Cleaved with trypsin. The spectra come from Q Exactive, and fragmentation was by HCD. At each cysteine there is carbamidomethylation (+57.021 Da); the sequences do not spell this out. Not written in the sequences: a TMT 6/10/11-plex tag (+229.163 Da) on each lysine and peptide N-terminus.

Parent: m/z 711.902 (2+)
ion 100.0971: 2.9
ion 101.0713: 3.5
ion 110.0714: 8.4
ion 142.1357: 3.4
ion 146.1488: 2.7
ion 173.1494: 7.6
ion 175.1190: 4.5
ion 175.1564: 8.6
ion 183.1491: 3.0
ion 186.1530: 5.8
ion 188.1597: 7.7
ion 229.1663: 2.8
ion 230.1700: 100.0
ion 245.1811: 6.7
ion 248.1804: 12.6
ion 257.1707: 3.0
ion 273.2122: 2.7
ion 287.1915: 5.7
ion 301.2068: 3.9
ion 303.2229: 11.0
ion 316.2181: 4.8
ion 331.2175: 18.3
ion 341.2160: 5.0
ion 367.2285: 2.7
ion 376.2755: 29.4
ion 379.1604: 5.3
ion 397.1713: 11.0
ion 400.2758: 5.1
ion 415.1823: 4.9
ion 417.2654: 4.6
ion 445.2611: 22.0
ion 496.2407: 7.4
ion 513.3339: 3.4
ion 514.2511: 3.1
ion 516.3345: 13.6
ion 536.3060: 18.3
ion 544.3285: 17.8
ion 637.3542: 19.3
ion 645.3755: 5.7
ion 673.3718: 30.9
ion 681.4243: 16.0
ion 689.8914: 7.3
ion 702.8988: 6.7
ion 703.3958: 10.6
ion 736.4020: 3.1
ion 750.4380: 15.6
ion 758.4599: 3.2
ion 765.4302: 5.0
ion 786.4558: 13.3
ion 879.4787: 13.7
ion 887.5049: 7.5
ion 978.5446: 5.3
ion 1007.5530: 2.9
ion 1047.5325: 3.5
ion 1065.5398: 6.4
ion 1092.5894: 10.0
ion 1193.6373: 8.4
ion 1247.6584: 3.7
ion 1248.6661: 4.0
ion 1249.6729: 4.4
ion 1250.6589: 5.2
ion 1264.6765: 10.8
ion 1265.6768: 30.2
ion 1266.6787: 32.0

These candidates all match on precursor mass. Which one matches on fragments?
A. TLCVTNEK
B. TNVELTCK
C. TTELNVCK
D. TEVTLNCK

The answer is B. b and y ions with a match: 5 for A, 14 for B, 6 for C and 6 for D.

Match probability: 0.99
Fragment annotation: tag ion (230.17), b4 (673.37), y1 (376.28), b2 (445.26), y3 (637.35), y2 (536.31), b1 (331.22), b3 (544.33), y4 (750.44), y5 (879.48), a3 (516.33), b5 (786.46), a1 (303.22), prec-NH3++ (703.40), y7 (1092.59), b6 (887.50), prec-H2O++ (702.90), a4 (645.38), y6 (978.54), a2 (417.27), b7 (1047.53), a5 (758.46)